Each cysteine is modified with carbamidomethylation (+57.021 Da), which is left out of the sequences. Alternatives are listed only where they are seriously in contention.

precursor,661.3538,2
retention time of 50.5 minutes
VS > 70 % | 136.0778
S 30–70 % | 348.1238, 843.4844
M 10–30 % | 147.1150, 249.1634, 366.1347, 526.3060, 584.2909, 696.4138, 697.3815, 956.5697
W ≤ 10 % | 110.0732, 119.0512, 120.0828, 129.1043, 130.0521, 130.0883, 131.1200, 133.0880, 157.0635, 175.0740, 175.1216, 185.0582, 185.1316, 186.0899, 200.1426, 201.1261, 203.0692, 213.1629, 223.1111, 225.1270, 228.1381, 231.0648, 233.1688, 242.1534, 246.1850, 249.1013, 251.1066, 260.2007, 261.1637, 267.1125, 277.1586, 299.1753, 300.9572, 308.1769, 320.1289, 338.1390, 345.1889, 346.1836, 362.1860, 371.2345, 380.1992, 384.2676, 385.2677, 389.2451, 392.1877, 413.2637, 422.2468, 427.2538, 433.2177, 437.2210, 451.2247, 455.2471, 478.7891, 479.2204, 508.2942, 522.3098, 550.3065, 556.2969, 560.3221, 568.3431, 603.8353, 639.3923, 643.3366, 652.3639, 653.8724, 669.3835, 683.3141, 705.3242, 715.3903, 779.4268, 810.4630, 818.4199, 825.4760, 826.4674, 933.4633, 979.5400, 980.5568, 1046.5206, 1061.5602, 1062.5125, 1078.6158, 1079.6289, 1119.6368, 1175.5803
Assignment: DSYIFGLHEIK
Certainty: 99%
Close rivals: nothing close
Mods: none; Formula: C62H92N14O18; Calculated mass: 1320.6714 Da; Bonds covered: 10 of 10; Taxon: Brochothrix thermosphacta; Order not fixed by the main ion series: none
Marked peaks: 136.08 (imm(Y)); 843.48 (y7); 348.12 (b3-H2O); 366.13 (b3); 696.41 (y6); 956.57 (y8); 249.16 (int YI-CO); 526.31 (y4); 147.12 (y1); 437.22 (int GLHE); 203.07 (b2); 175.07 (a2); 129.10 (y1-H2O); 260.20 (y2); 479.22 (b4); 130.09 (y1-NH3); 120.08 (imm(F)); 267.11 (int HE); 455.25 (int FGLH); 389.25 (y3); 338.14 (a3); 110.07 (imm(H)); 277.16 (int YI); 1119.64 (y9); 422.25 (y7^2); 380.20 (int LHE); 1062.51 (b9); 371.23 (y3-H2O); 478.79 (y8^2); 639.39 (y5); 308.18 (int GLH); 251.11 (int SY); 825.48 (y7-H2O); 451.22 (a4); 560.32 (y9^2); 185.06 (b2-H2O); 223.11 (int SY-CO); 233.17 (int IF-CO); 933.46 (b8); 362.19 (int LHE-H2O); 508.29 (y4-H2O); 1175.58 (b10); 261.16 (int IF); 249.10 (int HE-H2O); 683.31 (b6); 603.84 (y10^2)

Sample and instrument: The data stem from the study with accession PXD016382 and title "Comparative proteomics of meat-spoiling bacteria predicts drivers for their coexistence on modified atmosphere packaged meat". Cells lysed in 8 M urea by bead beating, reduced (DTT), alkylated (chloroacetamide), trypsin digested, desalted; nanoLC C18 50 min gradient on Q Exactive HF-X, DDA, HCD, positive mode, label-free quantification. Experimental condition: material: bacterial cells; medium: meat simulation medium; time: exponential growth phase. Proteolysis: trypsin. The fragmentation method was HCD, and the measurements were made on Q Exactive HF-X.